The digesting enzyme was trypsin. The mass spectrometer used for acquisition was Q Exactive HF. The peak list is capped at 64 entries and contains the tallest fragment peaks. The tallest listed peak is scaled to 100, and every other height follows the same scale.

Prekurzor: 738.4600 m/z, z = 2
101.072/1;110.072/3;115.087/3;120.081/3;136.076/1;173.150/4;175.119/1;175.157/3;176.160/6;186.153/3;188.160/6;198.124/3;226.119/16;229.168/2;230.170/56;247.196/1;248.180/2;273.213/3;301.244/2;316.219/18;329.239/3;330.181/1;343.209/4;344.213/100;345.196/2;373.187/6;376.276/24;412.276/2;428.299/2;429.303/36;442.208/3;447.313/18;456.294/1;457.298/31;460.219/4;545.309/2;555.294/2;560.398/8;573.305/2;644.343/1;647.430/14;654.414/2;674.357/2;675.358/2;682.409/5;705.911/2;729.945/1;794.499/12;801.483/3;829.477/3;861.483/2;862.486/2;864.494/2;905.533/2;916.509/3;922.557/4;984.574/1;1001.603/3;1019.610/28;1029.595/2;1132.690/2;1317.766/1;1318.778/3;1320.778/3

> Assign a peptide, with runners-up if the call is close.
[TMT6plex]-NIPQFSLAK[TMT6plex] [90%]

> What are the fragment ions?
y1: 376.276
y2: 447.313
y3: 560.398
y4: 647.430
y5: 794.499
y6: 922.557
y7: 1019.610
y8: 1132.690
b1: 344.213
b2: 457.298
b4: 682.409
b5: 829.477
b6: 916.509
b7: 1029.595
y6-NH3: 905.533
y7-H2O: 1001.603
a1: 316.219
a2: 429.303
a4: 654.414
a5: 801.483
precursor-NH3²⁺: 729.945
int(PQ-CO): 198.124
int(PQ): 226.119
int(PQF): 373.187
int(PQFS): 460.219
int(PQFSL): 573.305
int(PQFSLA): 644.343
imm. Q: 101.072
imm. F: 120.081
intact tag: 230.170

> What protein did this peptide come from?
AFG1-like ATPase (Afg1l, Q3V384), residues 375 to 383.